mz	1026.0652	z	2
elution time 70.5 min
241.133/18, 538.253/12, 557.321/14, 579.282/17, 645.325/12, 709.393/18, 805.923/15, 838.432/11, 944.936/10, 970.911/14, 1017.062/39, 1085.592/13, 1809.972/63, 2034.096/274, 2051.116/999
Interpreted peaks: 579.282 [b6-NH3], 645.325 [y6], 709.393 [b7], 838.432 [b8], 1017.062 [parent-H2O²⁺], 1085.592 [y10], 1809.972 [y17], 2051.116 [parent]
Best match: QLPADAIEKVEVITNPSAR - high, 90%
Modified residues: none | Molecular formula: C89H151N25O30 | Theoretical neutral mass: 2050.1059 Da | Protein match: Outer membrane receptor for ferrienterochelin and colicins (SAMN05444388_102341, A0A1M5J1B1) | Position in protein: 199-217 | Observed mass: 2050.116 Da

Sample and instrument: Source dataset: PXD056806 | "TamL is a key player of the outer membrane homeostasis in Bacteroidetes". The biological material was derived from Flavobacterium johnsoniae. The enzyme used for digestion was trypsin. The data come from timsTOF Pro.